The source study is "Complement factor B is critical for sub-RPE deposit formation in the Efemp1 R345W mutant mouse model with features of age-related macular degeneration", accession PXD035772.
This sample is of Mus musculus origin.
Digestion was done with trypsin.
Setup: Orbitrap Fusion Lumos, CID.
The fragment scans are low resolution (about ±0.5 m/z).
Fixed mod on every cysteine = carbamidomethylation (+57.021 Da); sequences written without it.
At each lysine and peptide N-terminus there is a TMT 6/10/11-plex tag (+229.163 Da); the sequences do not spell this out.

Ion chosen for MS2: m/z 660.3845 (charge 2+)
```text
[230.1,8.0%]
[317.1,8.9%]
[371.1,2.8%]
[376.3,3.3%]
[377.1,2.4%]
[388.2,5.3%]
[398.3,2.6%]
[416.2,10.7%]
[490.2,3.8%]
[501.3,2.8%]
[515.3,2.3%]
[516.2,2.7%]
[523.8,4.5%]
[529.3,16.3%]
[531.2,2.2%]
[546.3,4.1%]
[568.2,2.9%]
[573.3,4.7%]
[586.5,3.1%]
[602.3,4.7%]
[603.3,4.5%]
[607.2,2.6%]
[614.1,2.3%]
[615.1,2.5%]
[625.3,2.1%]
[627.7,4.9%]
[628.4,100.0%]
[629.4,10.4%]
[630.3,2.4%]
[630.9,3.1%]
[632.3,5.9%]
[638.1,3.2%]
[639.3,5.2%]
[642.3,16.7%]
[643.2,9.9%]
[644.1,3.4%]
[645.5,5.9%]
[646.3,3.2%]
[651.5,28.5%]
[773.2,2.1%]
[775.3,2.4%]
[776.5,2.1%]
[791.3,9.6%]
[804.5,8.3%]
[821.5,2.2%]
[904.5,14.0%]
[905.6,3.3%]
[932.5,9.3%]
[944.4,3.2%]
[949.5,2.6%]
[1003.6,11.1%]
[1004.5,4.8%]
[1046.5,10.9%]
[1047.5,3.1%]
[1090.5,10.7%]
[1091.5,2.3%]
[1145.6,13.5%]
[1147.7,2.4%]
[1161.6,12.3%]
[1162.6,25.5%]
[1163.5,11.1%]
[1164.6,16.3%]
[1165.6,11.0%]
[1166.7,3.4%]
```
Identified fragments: 516.2 [y4] | 791.3 [y6 +QF] | 904.5 [y7 +L] | 1003.6 [y8 +V] | 317.1 [b1 +S] | 416.2 [b2 +V] | 529.3 [b3 +L] | 804.5 [b5 +QF] | 932.5 [b6 +Q] | 1046.5 [b7 +N] | 1145.6 [b8 +V] | 371.1 [y3-NH3] | 398.3 [b2-H2O] | 639.3 [b4-H2O] | 501.3 [a3] | 651.5 [precursor-H2O^2+] | 905.6 [y7 M+1] | 1004.5 [y8 M+1] | 1047.5 [b7 M+1]
Best candidate: SVLQFQNVR
Confidence in the match: 0.99
Modified residues: only the fixed ones; Elemental formula: C56[13C]4H99N16[15N]O16